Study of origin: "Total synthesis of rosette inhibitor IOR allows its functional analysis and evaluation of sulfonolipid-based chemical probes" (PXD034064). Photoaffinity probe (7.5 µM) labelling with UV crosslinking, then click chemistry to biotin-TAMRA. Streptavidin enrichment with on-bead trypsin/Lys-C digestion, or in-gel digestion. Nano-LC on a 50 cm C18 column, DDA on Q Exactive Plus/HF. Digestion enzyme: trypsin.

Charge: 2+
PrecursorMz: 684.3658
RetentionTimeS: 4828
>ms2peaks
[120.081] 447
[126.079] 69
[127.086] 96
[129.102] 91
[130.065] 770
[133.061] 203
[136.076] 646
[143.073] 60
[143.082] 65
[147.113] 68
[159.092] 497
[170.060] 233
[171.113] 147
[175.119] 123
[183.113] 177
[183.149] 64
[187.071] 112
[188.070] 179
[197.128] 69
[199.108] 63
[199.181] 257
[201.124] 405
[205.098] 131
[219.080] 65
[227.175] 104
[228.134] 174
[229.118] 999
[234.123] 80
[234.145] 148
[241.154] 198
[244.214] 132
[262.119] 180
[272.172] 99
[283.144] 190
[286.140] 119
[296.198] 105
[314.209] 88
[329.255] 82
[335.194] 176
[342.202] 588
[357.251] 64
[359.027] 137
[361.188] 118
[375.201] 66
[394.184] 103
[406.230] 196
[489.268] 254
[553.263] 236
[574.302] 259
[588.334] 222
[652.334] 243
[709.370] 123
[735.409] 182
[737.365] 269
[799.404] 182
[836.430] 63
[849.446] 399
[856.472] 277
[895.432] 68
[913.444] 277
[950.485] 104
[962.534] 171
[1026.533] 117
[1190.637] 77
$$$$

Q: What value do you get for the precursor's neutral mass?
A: 1366.717 Da = 2 × (m/z − 1.00728).

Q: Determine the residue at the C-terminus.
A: Lysine, symbol K.

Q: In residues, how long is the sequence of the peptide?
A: 12 amino acid residues.

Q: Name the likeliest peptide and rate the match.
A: IDLLNFVM[Oxidation]ATSK (0.99)

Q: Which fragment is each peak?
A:
  147.113 y1
  234.145 y2
  335.194 y3
  406.230 y4
  553.263 y5
  652.334 y6
  799.404 y7
  913.444 y8
  1026.533 y9
  229.118 b2
  342.202 b3
  129.102 y1-H2O
  489.268 y5-CH4SO
  588.334 y6-CH4SO
  735.409 y7-CH4SO
  849.446 y8-CH4SO
  895.432 y8-H2O
  962.534 y9-CH4SO
  1190.637 y11-CH4SO
  201.124 a2
  314.209 a3
  361.188 int. NFV
  375.201 int. LNF
  120.081 imm F

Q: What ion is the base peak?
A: Assignment for m/z 229.118: b2, i.e. the first 2 residues (ID), charge 1+.

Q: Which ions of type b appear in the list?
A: b2 and b3.

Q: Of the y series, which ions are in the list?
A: y1, y2, y3, y4, y5, y6, y7, y8 and y9.

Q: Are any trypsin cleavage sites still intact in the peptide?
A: No site was missed.